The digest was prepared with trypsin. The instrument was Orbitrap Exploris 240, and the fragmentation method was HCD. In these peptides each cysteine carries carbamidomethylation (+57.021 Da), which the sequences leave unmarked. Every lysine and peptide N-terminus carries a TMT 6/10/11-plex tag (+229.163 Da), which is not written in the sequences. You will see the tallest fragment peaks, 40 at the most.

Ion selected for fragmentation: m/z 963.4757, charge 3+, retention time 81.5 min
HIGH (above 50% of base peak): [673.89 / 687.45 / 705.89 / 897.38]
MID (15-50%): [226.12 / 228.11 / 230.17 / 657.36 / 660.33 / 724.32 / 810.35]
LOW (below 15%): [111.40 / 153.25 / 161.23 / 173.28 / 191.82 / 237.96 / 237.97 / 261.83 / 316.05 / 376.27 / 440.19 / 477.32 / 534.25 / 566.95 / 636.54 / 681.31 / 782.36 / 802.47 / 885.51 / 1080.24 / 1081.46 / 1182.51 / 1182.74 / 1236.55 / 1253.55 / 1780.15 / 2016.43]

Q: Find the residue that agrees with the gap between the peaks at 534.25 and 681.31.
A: The separation is 147.06, consistent with phenylalanine (F) at residue mass 147.07.

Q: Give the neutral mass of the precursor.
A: 2887.405 Da, where the mass equals 3 times (m/z − 1.00728).

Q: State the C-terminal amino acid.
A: K = lysine.

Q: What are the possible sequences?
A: GCSFESPSTAPQPPGPLM[+15.9949]DPLTK (99%)

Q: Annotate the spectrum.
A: 376.27 -> y1; 477.32 -> y2; 687.45 -> y4; 802.47 -> y5; 657.36 -> y10²⁺; 705.89 -> y11²⁺; 534.25 -> b3; 681.31 -> b4; 810.35 -> b5; 897.38 -> b6; 1081.46 -> b8; 1182.51 -> b9; 1253.55 -> b10; 885.51 -> y6-CH4SO; 673.89 -> y11-CH4SO²⁺; 782.36 -> a5; 226.12 -> PQ internal; 230.17 -> intact tag

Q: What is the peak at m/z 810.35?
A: m/z 810.35 is b5: the first 5 residues (GCSFE), charge 1+.

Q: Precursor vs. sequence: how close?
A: Against the calculated m/z of 963.4907, the error is -15.5 ppm.